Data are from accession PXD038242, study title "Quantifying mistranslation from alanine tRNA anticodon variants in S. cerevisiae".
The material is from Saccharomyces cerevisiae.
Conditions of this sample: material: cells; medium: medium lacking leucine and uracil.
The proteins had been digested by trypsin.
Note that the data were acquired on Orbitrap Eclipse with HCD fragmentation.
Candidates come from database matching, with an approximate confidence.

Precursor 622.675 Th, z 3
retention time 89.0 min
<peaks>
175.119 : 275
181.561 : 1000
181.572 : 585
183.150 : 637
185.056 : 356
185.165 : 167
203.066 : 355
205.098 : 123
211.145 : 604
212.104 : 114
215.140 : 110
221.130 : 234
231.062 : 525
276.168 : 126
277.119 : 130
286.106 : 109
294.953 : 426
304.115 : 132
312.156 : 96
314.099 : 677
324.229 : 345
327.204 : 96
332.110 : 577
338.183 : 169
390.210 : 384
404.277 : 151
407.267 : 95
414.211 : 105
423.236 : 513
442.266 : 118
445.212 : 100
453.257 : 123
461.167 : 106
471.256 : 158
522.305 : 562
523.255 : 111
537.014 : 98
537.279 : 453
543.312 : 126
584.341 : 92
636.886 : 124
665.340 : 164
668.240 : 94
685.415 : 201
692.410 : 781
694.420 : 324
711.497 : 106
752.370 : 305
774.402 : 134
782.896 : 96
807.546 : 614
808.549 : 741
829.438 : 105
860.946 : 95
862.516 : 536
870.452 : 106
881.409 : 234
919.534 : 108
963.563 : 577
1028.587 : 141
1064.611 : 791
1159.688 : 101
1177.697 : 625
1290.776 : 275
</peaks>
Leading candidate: DDTFPLLTTK(+42.01)K(+42.01)VFTR
Match confidence: 0.90
Could also be: -
Monoisotopic mass: 1864.9935 Da
Cleavages seen: 13 of 14
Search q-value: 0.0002
From protein: Thymidylate synthase (CDC21, P06785)
Position in protein: 50-64
Residues whose order the peaks leave open: none
Peak identities: 175.119 -> y1 | 183.150 -> internal-PL-CO | 203.066 -> a2 | 211.145 -> internal-PL | 215.140 -> internal-LT | 231.062 -> b2 | 276.168 -> y2 | 304.115 -> a3 | 314.099 -> b3-H2O | 324.229 -> internal-PLL | 332.110 -> b3 | 423.236 -> y3 | 442.266 -> internal-TK(+42.01)K(+42.01) | 461.167 -> b4-H2O | 522.305 -> y4 | 543.312 -> internal-TTK(+42.01)K(+42.01) | 636.886 -> y10-H2O^2 | 685.415 -> y11-H2O^2 | 692.410 -> y5 | 694.420 -> y11^2 | 862.516 -> y6 | 963.563 -> y7 | 1064.611 -> y8 | 1159.688 -> y9-H2O | 1177.697 -> y9 | 1290.776 -> y10